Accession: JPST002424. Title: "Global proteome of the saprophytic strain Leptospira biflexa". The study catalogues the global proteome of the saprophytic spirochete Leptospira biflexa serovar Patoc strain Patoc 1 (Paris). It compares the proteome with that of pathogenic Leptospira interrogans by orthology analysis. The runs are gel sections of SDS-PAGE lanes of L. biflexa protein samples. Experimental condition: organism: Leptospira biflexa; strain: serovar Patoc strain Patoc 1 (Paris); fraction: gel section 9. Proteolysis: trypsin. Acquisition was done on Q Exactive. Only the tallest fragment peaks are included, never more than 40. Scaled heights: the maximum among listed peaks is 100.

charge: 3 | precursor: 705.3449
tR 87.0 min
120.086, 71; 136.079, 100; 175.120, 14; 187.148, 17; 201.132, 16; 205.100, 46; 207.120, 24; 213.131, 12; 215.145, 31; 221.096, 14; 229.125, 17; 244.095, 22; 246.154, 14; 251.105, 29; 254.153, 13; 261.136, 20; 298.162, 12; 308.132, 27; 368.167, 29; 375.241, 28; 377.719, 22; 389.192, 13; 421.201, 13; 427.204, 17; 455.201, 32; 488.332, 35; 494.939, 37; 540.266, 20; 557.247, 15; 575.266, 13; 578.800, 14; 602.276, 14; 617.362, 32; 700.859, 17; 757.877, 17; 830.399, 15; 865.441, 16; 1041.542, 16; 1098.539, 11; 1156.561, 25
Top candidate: FGYSFNEIDADTHEITVR
Estimated probability: 99%
Modifications: none
Chemical formula: C94H136N24O32
Calculated monoisotopic mass: 2112.9752 Da
Precursor error: +17.8 ppm
Matched intensity: 58%
Neutral mass: 2113.013 Da
Order taken from the database: F1-G2, N6-I8, A10-T12, T16-V17
What each peak is: 136.079 -> immonium Y, 120.086 -> a1, 205.100 -> b2, 488.332 -> y4, 617.362 -> y5, 455.201 -> b4, 368.167 -> b3, 375.241 -> y3, 308.132 -> internal GYS, 1156.561 -> y10, 377.719 -> y6(2+), 427.204 -> a4, 1041.542 -> y9, 865.441 -> y15-NH3(2+), 830.399 -> y14(2+), 602.276 -> b5, 175.120 -> y1, 578.800 -> y10(2+)